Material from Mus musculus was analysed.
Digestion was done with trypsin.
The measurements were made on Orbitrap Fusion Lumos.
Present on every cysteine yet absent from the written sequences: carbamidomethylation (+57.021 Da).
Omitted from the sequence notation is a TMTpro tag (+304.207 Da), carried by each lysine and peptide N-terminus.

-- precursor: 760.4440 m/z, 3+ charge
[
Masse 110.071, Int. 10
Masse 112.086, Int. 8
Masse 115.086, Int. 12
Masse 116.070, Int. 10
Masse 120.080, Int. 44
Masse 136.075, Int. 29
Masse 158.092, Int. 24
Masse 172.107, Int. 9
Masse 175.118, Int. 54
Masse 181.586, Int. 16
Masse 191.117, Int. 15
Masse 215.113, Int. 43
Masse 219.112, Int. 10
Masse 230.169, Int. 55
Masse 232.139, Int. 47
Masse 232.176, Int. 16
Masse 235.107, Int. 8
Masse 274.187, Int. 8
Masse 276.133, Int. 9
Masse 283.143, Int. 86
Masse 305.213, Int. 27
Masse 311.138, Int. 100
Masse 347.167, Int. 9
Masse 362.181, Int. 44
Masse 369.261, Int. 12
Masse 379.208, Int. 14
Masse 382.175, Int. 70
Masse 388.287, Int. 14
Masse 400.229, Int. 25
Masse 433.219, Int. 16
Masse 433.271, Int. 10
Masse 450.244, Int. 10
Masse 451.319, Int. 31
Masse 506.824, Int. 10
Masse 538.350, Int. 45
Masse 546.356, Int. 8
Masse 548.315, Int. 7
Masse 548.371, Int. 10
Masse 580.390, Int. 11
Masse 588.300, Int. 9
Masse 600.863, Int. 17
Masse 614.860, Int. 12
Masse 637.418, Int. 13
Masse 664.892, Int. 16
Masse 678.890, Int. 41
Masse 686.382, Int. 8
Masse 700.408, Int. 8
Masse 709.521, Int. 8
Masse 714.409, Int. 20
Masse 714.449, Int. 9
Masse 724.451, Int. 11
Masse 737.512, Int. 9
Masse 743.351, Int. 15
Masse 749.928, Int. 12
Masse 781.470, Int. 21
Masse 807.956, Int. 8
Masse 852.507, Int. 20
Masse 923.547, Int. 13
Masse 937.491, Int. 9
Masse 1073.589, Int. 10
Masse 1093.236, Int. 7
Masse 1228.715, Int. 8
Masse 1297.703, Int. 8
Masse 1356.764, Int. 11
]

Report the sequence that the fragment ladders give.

Precursor: m/z 760.4440; charge: 3+; neutral mass: 2278.310 Da.

Reading the y ions from the C-terminus, with water plus a proton (19.018) as the start:
y1 451.319: +432.301 = K(+304.21)
y2 538.350: +87.031 = S
y3 637.418: +99.068 = V
y4 724.451: +87.033 = S
y5 781.470: +57.019 = G
y6 852.507: +71.037 = A
y7 923.547: +71.040 = A
Delta (MH+ - last y): 1355.77 = an unassigned stretch

b series | from N-terminus | start H+ (1.007):
b1 737.512: +736.505 = K(+304.21) with the terminal +304.21
b ion 1228.715: +491.203 = an unassigned stretch
b ion 1356.764: +128.049 = Q

These steps get as far as K[491.203 Da]QAAGSVSK, leaving the gaps open.

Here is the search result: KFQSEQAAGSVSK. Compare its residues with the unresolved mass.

491.203 = FQSE (calculated 491.202)
Its calculated mass is 2278.310 Da, and the precursor gives 2278.310.

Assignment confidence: confident, 99%
Explained peaks:
ion	m/z
y1	451.319
y2	538.350
y3	637.418
y4	724.451
y5	781.470
y6	852.507
y7	923.547
b1	737.512
b1++	369.261
b3++	506.824
b5	1228.715
b5++	614.860
b6	1356.764
b6++	678.890
b7++	714.409
b8++	749.928
a1	709.521
imm F	120.080
whole tag	305.213